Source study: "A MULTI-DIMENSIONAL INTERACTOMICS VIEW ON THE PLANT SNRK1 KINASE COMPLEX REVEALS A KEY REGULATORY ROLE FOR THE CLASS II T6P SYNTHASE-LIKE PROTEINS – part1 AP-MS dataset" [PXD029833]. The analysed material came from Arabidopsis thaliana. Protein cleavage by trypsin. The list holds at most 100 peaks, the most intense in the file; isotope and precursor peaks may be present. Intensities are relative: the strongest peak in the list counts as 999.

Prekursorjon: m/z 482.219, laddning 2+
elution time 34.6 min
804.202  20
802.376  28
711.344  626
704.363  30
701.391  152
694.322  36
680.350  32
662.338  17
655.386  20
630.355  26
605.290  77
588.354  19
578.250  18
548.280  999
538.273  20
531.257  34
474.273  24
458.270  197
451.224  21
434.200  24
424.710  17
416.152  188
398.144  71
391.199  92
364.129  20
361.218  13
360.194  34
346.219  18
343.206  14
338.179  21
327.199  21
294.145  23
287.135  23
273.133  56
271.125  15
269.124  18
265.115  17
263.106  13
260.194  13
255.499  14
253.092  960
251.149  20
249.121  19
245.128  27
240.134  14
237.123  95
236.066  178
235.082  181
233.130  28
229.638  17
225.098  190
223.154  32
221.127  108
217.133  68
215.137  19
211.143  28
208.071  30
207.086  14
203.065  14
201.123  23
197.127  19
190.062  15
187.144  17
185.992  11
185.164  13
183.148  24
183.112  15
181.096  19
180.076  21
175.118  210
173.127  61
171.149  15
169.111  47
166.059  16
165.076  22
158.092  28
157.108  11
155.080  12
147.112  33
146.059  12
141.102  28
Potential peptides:
- DHYPFER: 0.99
Elemental formula: C44H58N12O13 | Explained intensity: 64% | Bond coverage: 5 of 6 | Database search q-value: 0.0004 | Measured neutral mass: 962.423 Da | Order not shown by the fragments: F5-E6
Peak labels:
* 175.118 = y(1)
* 451.224 = y(3)
* 548.280 = y(4)
* 711.344 = y(5)
* 424.710 = y(6)(2+)
* 253.092 = b(2)
* 416.152 = b(3)
* 157.108 = y(1)-18
* 158.092 = y(1)-17
* 287.135 = y(2)-17
* 434.200 = y(3)-17
* 531.257 = y(4)-17
* 694.322 = y(5)-17
* 235.082 = b(2)-18
* 398.144 = b(3)-18
* 225.098 = a(2)
* 217.133 = internal-PF-28
* 245.128 = internal-PF